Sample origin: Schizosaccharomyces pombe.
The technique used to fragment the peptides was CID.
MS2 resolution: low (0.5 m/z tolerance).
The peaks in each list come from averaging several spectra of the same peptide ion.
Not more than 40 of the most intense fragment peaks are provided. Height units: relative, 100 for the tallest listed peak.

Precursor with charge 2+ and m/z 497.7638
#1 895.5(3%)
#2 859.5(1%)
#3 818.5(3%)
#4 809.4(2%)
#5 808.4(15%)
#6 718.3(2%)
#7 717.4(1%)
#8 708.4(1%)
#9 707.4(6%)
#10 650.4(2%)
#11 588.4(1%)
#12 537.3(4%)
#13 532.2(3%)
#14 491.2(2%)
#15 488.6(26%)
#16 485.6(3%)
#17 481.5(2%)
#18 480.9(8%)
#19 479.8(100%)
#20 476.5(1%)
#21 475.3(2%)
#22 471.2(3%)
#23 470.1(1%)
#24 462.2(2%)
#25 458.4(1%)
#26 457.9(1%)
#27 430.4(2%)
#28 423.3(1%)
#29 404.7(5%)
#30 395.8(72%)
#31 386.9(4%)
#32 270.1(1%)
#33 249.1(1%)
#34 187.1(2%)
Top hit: VSTGINFEK
Estimated confidence: 99%
Calculated monoisotopic mass: 993.5131 Da | Bonds covered: 5 of 8 | Protein match: ATP-dependent RNA helicase ded1 (ded1, O13370) | Residues: 144-152 | Order not shown by the fragments: N6-K9
Peak labels: 187.1 = b2, 395.8 = y7-H2O^2+, 404.7 = y7^2+, 488.6 = prec-H2O^2+, 537.3 = y4, 650.4 = y5, 707.4 = y6, 708.4 = y6 isotope, 808.4 = y7, 809.4 = y7 isotope, 895.5 = y8